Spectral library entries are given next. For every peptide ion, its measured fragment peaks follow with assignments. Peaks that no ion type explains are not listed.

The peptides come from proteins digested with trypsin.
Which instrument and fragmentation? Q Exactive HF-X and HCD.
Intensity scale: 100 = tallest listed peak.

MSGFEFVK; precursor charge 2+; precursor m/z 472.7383
m_z 104.055; I 100.0; label imm. M
m_z 120.083; I 21.0; label imm. F
m_z 129.104; I 15.7; label y1-H2O
m_z 130.088; I 18.2; label y1-NH3
m_z 147.115; I 19.0; label y1
m_z 191.088; I 39.8; label a2
m_z 205.100; I 6.1; label internal GF
m_z 219.083; I 17.3; label b2
m_z 246.185; I 13.4; label y2
m_z 277.121; I 7.8; label internal FE
m_z 334.146; I 10.5; label internal GFE
m_z 393.255; I 14.5; label y3
m_z 421.177; I 9.6; label internal SGFE
m_z 424.191; I 4.1; label internal FEF
m_z 481.214; I 6.3; label internal GFEF
m_z 522.303; I 12.5; label y4
m_z 669.369; I 7.5; label y5
m_z 726.393; I 37.6; label y6
m_z 813.425; I 75.3; label y7
Est. probability: 99%

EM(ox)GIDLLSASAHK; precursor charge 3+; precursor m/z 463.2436
m_z 102.057; I 21.3; label a1
m_z 104.055; I 100.0; label imm. M
m_z 110.073; I 34.7; label imm. H
m_z 129.104; I 41.0; label y1-H2O
m_z 130.088; I 18.3; label y1-NH3
m_z 147.115; I 40.9; label y1
m_z 259.078; I 18.3; label b2-H2O
m_z 266.165; I 13.4; label y2-H2O
m_z 284.177; I 20.9; label y2
m_z 442.248; I 27.1; label y4
m_z 513.285; I 19.9; label y5
m_z 544.214; I 28.8; label b5-H2O
m_z 600.316; I 83.7; label y6
m_z 713.403; I 16.7; label y7
m_z 724.393; I 26.3; label b7-CH4SO
Est. probability: 99%

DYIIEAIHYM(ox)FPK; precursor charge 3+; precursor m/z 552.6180
m_z 110.073; I 25.8; label imm. H
m_z 120.083; I 23.4; label imm. F
m_z 129.104; I 19.2; label y1-H2O
m_z 130.088; I 9.4; label y1-NH3
m_z 136.078; I 21.2; label imm. Y
m_z 147.115; I 18.9; label y1
m_z 244.169; I 13.1; label y2
m_z 251.106; I 100.0; label a2
m_z 279.101; I 23.6; label b2
m_z 314.175; I 11.0; label internal IEA
m_z 419.707; I 8.5; label y6++
m_z 427.261; I 7.0; label internal IIEA
m_z 511.766; I 7.3; label y8++
m_z 567.286; I 8.6; label y9-H2O++
m_z 576.288; I 12.5; label y9++
m_z 600.835; I 5.9; label y10-CH4SO++
m_z 632.832; I 21.7; label y10++
m_z 689.375; I 10.7; label y11++
m_z 701.343; I 11.2; label y5
m_z 774.409; I 5.8; label y6-CH4SO
m_z 838.404; I 14.8; label y6
m_z 1022.519; I 7.0; label y8
m_z 1151.569; I 5.8; label y9
Est. probability: 99%

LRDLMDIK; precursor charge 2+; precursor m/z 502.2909
m_z 104.055; I 2.6; label imm. M
m_z 129.104; I 34.9; label y1-H2O
m_z 130.088; I 22.3; label y1-NH3
m_z 147.115; I 43.8; label y1
m_z 201.126; I 8.2; label internal DL-CO
m_z 229.121; I 2.4; label internal DL
m_z 242.189; I 6.4; label y2-H2O
m_z 253.169; I 3.9; label b2-NH3
m_z 260.201; I 59.6; label y2
m_z 270.196; I 2.4; label b2
m_z 372.695; I 2.1; label b6++
m_z 375.230; I 3.4; label y3
m_z 385.223; I 2.8; label b3
m_z 498.316; I 2.8; label b4
m_z 629.354; I 3.9; label b5
m_z 744.381; I 100.0; label b6
m_z 857.466; I 9.2; label b7
Est. probability: 98%

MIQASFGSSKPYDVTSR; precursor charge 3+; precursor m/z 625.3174
m_z 101.073; I 12.8; label imm. Q
m_z 104.055; I 14.4; label imm. M
m_z 120.083; I 9.5; label imm. F
m_z 175.122; I 3.1; label y1
m_z 198.127; I 2.3; label internal SK-H2O
m_z 200.106; I 7.7; label internal QA
m_z 207.116; I 3.8; label internal SF-CO
m_z 216.137; I 7.8; label internal SK
m_z 217.140; I 100.0; label a2
m_z 235.111; I 2.0; label internal SF
m_z 242.154; I 5.1; label internal IQ
m_z 245.135; I 17.7; label b2
m_z 262.158; I 2.5; label y2
m_z 269.128; I 3.0; label internal QAS-H2O
m_z 287.139; I 2.7; label internal QAS
m_z 292.133; I 2.0; label internal SFG
m_z 363.207; I 3.7; label y3
m_z 373.195; I 11.7; label b3
m_z 419.217; I 5.4; label y7++
m_z 444.235; I 2.8; label b4
m_z 462.274; I 15.4; label y4
m_z 483.264; I 2.4; label y8++
m_z 570.296; I 2.4; label y10++
m_z 577.301; I 4.5; label y5
m_z 589.799; I 1.8; label y11-H2O++
m_z 598.807; I 15.4; label y11++
m_z 672.343; I 12.3; label y12++
m_z 706.856; I 2.6; label y13-H2O++
m_z 715.860; I 28.9; label y13++
m_z 740.363; I 4.0; label y6
m_z 742.372; I 3.3; label y14-H2O++
m_z 751.377; I 31.3; label y14++
m_z 797.894; I 5.5; label b15-H2O++
m_z 806.403; I 11.8; label y15-H2O++
m_z 806.898; I 33.3; label b15++
m_z 815.409; I 29.3; label y15++
m_z 837.421; I 55.7; label y7
m_z 871.951; I 5.8; label y16++
m_z 965.519; I 4.3; label y8
m_z 1034.539; I 2.4; label y9-H2O
m_z 1052.554; I 6.8; label y9
m_z 1139.589; I 3.3; label y10
m_z 1196.605; I 7.2; label y11
m_z 1343.681; I 2.5; label y12
Est. probability: 99%